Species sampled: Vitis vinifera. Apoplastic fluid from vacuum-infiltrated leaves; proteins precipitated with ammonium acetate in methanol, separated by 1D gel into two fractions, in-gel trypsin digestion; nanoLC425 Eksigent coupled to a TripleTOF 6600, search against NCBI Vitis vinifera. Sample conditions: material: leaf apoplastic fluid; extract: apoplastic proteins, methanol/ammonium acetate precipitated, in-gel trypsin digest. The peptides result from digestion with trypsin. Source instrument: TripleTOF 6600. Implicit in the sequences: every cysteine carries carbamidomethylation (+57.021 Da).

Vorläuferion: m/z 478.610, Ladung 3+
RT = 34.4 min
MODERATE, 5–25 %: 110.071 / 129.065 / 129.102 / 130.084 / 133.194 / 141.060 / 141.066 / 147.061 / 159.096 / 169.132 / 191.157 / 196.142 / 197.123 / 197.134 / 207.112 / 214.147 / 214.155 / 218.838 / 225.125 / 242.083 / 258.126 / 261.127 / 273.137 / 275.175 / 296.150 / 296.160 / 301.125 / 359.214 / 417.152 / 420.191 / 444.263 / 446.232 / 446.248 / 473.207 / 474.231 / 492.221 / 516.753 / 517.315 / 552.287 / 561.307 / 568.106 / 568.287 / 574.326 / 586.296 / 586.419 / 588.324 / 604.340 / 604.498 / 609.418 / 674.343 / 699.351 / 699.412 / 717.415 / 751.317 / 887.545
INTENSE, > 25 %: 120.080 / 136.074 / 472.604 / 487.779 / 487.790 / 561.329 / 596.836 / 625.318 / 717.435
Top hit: QIAFSGILSNKQK (0.99)
Monoisotopic mass: 1432.8038 Da; Share of listed intensity explained: 50%; Backbone bonds with an ion: 8 of 12; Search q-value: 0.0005
Ions assigned: 120.080 F immonium, 129.102 y1-H2O, 130.084 y1-NH3, 214.155 a2, 225.125 b2-NH3, 275.175 y2, 296.160 b3-NH3, 359.214 y6(2+), 444.263 y8(2+), 472.604 p-H2O(3+), 487.790 y9(2+), 517.315 y4, 561.329 y10(2+), 586.296 b6-H2O, 588.324 y11-NH3(2+), 596.836 y11(2+), 604.340 y5, 699.412 y6-H2O, 717.415 b7, 717.435 y6, 887.545 y8